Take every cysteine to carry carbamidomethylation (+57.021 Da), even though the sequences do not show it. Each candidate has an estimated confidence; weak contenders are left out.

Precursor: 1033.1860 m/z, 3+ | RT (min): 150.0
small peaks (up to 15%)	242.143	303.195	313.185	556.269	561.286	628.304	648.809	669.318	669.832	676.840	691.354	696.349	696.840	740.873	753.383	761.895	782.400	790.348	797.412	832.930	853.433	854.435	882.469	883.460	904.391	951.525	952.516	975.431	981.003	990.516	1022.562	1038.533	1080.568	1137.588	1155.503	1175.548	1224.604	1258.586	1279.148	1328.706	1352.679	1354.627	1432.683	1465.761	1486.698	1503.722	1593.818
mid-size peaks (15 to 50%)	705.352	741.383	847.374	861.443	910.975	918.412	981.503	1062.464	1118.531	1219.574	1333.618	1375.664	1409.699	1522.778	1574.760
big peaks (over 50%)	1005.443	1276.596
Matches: no peptide assigned

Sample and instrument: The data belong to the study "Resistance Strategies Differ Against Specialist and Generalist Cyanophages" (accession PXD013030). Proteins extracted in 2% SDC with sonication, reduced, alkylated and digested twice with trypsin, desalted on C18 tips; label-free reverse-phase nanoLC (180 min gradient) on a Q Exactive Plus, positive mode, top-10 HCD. Sample details: organism: Synechococcus; treatment: cyanophage infection. Peptides were generated by digestion with trypsin. Tandem mass spectra were obtained by HCD.